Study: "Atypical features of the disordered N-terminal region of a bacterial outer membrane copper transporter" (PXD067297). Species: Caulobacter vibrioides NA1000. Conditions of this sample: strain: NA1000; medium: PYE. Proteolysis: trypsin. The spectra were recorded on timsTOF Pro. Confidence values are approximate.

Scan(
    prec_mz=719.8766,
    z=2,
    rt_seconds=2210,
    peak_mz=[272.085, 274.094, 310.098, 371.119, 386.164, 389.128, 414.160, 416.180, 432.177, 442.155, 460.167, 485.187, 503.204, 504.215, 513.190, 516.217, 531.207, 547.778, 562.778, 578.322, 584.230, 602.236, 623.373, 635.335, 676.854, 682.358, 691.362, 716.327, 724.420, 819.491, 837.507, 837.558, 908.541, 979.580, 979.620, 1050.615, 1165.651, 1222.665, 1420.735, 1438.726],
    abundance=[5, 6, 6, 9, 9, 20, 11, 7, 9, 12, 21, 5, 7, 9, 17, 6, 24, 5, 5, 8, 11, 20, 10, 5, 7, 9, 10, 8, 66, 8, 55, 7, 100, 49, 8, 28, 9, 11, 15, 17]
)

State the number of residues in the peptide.
It has 14 residues.

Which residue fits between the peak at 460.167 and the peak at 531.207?
They sit 71.040 apart, and that matches alanine (A) (residue mass 71.037).

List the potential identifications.
1. SEGDAAALTTYVIK | 0.99

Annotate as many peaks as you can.
- b4-H2O, 371.119
- b4, 389.128
- b5-H2O, 442.155
- b5, 460.167
- a6, 503.204
- b6-H2O, 513.190
- b6, 531.207
- b7-H2O, 584.230
- b7, 602.236
- y5, 623.373
- y6, 724.420
- y7-H2O, 819.491
- y7, 837.507
- y8, 908.541
- y9, 979.580
- y10, 1050.615
- y11, 1165.651
- y12, 1222.665